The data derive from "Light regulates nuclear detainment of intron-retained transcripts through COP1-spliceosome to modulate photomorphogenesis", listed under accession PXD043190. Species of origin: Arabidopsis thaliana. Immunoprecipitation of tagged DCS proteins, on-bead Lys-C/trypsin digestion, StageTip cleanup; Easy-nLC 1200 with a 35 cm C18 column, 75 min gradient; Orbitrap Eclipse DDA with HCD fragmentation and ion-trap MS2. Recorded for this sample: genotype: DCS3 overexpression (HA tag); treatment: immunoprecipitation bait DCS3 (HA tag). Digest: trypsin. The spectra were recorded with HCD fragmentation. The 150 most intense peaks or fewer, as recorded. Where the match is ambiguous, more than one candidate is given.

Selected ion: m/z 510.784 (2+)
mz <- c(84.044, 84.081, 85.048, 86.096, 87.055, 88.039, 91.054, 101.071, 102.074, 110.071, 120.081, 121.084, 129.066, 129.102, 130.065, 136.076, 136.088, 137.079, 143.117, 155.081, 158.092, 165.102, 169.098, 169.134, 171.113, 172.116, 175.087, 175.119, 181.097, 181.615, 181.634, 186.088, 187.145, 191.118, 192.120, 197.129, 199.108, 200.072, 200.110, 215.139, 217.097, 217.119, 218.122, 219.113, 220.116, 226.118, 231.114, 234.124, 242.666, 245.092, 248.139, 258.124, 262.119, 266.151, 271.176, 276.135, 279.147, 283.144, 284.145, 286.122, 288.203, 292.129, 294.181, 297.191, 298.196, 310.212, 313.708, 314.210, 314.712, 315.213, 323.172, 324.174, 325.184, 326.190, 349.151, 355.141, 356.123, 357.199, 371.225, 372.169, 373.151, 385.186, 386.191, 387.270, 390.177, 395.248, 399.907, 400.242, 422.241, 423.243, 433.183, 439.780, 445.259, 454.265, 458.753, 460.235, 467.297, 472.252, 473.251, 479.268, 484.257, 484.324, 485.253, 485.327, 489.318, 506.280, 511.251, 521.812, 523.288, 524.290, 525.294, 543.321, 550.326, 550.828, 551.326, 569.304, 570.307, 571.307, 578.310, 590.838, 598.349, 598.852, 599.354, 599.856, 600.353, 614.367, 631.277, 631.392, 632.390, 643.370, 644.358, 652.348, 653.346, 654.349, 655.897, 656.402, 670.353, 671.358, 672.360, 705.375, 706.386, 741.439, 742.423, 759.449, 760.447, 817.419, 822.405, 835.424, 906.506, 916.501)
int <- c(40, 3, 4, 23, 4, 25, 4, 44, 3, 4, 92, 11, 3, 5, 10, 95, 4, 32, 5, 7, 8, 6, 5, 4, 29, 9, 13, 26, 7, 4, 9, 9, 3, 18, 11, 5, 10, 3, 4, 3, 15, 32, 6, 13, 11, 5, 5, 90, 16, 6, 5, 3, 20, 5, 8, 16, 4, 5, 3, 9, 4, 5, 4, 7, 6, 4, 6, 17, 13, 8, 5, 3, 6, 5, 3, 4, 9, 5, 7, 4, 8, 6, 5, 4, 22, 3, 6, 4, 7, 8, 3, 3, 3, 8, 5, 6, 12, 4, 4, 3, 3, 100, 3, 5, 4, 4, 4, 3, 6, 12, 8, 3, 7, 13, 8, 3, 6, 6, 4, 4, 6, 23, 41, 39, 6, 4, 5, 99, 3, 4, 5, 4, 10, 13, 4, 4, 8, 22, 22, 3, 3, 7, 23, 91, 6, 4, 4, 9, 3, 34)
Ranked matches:
  NFQFPVLR (prob. 99%)
Mods: none; Matched intensity: 44%; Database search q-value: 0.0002; Observed mass: 1019.553 Da
Labelled peaks:
84.04  immonium Q-NH3
85.05  immonium Q-NH3 iso1
86.10  immonium L/I
87.06  a(1)
101.07  immonium Q
102.07  immonium Q iso1
120.08  immonium F
121.08  immonium F iso1
158.09  y(1)-NH3
169.13  internal-PV-CO
175.12  y(1)
197.13  internal-PV
234.12  a(2)
242.67  y(4)^2
245.09  b(2)-NH3
248.14  internal-FQ-CO
262.12  b(2)
271.18  y(2)-NH3
276.14  internal-FQ
288.20  y(2)
310.21  internal-PVL
372.17  b(3)-H2O
373.15  b(3)-NH3
387.27  y(3)
390.18  b(3)
467.30  y(4)-NH3
472.25  internal-QFPV
484.32  y(4)
485.33  y(4) iso1
614.37  y(5)-NH3
631.39  y(5)
632.39  y(5) iso1
742.42  y(6)-NH3
759.45  y(6)
760.45  y(6) iso1